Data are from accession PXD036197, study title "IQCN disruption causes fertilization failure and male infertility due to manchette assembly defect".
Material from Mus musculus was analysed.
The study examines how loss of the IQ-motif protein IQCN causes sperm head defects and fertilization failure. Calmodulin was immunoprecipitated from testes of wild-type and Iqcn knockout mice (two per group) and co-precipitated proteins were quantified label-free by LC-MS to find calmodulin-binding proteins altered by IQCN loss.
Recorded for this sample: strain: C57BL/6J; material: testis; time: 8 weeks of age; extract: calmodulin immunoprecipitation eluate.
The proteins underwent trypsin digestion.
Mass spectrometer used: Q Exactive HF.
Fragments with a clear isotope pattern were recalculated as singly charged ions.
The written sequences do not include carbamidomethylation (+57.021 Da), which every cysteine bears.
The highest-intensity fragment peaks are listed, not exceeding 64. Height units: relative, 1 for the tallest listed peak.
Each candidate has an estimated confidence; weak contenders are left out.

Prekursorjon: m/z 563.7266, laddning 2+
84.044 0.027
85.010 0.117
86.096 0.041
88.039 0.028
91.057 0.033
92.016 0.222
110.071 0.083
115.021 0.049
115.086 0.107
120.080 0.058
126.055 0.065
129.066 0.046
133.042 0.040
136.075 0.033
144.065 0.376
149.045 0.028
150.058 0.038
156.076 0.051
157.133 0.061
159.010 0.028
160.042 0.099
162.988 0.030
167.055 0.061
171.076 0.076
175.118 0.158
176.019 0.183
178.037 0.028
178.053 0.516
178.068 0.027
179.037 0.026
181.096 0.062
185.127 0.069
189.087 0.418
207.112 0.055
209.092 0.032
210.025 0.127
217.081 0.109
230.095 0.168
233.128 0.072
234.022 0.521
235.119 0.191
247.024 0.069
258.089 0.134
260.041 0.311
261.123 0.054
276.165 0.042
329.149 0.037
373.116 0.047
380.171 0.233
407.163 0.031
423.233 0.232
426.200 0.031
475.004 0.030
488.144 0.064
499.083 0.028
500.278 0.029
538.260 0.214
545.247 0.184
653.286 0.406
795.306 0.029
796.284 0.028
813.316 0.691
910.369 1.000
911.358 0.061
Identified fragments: 175.118 is y1 +R, 276.165 is y2 +T, 423.233 is y3 +F, 538.260 is y4 +D, 653.286 is y5 +D, 813.316 is y6 +C, 407.163 is y6++, 910.369 is y7 +P, 217.081 is b2 +DT, 261.123 is y4-NH3++, 795.306 is y6-H2O, 796.284 is y6-NH3, 88.039 is a1, 189.087 is a2, 230.095 is int. PC-CO, 258.089 is int. PC, 373.116 is int. PCD, 488.144 is int. PCDD, 120.080 is Imm-F, 133.042 is Imm-C(cam)
Suggested sequence: DTPCDDFTR
Assignment confidence: 99%
Other candidates: n/a
Theoretical neutral mass: 1125.4397 Da | Error: -0.9 ppm | Explained intensity: 46% | Residues the ladder does not order: D1-T2